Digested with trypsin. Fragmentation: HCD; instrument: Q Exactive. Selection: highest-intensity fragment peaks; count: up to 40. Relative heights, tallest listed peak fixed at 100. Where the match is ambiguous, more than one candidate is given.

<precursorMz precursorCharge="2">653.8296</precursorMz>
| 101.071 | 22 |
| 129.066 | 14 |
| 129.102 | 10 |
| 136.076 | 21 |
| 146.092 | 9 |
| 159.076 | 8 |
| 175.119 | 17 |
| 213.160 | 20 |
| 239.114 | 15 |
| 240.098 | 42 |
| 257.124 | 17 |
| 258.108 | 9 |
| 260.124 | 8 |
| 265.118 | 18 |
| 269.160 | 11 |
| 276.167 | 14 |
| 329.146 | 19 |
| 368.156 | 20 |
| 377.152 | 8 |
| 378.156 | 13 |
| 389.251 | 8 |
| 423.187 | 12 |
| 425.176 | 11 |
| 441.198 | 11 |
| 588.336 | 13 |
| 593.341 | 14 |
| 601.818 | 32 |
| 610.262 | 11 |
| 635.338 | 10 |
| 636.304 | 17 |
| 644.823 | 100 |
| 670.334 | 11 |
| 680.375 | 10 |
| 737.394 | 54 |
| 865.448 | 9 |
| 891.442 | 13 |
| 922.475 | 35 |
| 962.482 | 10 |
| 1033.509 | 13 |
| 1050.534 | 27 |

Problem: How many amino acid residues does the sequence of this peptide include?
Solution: 12 amino acid residues.

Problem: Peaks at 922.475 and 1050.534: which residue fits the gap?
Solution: The two peaks differ by 128.059; this matches glutamine (Q), residue mass 128.059.

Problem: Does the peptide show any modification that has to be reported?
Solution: No reportable modification.

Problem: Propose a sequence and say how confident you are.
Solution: QQQGQGSGFITR
Confidence in the match: 99%

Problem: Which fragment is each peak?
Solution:
175.119: y1
276.167: y2
389.251: y3
593.341: y5
680.375: y6
737.394: y7
865.448: y8
922.475: y9
1050.534: y10
257.124: b2
1033.509: y10-NH3
239.114: b2-H2O
240.098: b2-NH3
368.156: b3-NH3
425.176: b4-NH3
610.262: b6-NH3
101.071: a1
644.823: p-H2O(2+)

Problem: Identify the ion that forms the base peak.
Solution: m/z 644.823 is labelled p-H2O(2+), which refers to the whole peptide after loss of water.